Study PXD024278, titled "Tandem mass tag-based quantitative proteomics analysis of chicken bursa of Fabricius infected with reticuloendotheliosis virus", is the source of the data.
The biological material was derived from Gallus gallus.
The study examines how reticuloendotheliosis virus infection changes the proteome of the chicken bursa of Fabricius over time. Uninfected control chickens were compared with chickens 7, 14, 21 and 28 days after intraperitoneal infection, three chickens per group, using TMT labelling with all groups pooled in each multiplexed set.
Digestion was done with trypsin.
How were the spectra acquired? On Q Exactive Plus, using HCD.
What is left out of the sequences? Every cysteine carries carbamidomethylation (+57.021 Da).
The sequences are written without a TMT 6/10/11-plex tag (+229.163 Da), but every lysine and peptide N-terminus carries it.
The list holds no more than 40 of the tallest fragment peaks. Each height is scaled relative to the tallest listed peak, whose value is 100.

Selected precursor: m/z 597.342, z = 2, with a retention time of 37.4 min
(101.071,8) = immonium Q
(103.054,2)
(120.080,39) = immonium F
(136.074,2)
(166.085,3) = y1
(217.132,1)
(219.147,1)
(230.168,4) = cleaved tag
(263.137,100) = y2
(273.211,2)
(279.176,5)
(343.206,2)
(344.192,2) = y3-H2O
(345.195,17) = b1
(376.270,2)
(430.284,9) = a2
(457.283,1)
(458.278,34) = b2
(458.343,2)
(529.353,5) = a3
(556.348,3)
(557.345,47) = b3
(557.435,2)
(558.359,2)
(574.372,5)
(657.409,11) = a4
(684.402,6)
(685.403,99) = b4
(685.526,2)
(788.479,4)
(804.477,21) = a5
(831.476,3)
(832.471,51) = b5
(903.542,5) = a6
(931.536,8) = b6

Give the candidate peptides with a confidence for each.
* DIVQFVPF (99%)

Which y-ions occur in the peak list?
y1 and y2.

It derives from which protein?
Copine-4 (CPNE4, A0A8V0Z6Z0), residues 567 to 574 (shared; other genes: 7).

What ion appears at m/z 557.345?
That's b3 at m/z 557.345, in other words the first 3 residues (DIV), charge 1+.